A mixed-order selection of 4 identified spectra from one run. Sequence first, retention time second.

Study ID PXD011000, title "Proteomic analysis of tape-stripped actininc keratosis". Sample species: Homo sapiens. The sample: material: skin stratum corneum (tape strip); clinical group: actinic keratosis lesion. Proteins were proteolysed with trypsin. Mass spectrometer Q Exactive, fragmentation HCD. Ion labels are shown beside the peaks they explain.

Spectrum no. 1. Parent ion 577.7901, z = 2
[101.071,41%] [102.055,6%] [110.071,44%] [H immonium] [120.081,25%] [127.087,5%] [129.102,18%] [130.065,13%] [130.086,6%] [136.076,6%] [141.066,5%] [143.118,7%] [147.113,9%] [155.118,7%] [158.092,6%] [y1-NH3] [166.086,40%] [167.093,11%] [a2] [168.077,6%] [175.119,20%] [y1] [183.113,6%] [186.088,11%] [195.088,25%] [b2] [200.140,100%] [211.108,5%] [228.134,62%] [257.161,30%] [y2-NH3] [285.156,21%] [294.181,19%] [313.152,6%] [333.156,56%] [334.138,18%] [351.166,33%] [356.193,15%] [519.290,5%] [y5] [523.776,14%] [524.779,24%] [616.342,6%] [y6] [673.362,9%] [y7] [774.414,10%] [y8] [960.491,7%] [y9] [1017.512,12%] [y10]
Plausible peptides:
1. HGWTGPSTGVR (prob. 99%)
Recorded at 60.7 min

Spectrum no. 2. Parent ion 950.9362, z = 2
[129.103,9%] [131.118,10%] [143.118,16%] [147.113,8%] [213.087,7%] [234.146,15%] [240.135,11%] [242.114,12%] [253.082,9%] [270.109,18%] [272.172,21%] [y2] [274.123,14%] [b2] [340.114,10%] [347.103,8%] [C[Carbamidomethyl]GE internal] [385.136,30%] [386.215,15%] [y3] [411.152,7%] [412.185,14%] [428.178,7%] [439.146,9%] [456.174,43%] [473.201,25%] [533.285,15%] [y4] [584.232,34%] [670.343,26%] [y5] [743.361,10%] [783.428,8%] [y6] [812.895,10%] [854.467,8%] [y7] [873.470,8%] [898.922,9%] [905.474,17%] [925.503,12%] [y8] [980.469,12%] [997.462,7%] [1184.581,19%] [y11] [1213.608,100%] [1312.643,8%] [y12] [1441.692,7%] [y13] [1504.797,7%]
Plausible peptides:
1. LC[Carbamidomethyl]GEEQGSDAALHFNPR (prob. 99%)
Recorded at 76.9 min

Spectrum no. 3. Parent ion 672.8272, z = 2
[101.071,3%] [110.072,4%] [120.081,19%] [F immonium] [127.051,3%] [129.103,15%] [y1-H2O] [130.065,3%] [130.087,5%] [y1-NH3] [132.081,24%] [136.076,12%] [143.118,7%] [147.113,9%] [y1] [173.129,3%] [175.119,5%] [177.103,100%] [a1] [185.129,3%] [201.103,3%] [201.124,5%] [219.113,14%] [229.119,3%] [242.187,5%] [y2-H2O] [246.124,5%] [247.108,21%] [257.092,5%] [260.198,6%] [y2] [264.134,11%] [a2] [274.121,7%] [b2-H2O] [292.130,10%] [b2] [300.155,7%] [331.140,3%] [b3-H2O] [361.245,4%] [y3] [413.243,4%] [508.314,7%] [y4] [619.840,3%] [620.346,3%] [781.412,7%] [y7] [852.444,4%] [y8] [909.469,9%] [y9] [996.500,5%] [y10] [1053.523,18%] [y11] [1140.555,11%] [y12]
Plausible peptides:
1. [Carbamidomethyl]-FSGSGAGTDFTLK (prob. 85%)
Recorded at 85.1 min

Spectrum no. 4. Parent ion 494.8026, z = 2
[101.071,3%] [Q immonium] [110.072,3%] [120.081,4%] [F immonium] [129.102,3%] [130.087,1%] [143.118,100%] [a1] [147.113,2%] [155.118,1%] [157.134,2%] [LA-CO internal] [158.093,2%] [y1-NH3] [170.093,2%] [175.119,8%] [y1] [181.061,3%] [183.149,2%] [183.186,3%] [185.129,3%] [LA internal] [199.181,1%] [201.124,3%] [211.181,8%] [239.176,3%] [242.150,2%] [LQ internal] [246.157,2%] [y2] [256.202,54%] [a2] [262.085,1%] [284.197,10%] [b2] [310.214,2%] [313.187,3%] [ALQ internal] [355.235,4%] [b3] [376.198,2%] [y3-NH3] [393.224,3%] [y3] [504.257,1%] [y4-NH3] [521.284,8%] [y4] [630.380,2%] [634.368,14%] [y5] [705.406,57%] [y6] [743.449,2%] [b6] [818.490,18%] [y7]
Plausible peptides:
1. [Carbamidomethyl]-LLALQFAR (prob. 90%)
Recorded at 109.3 min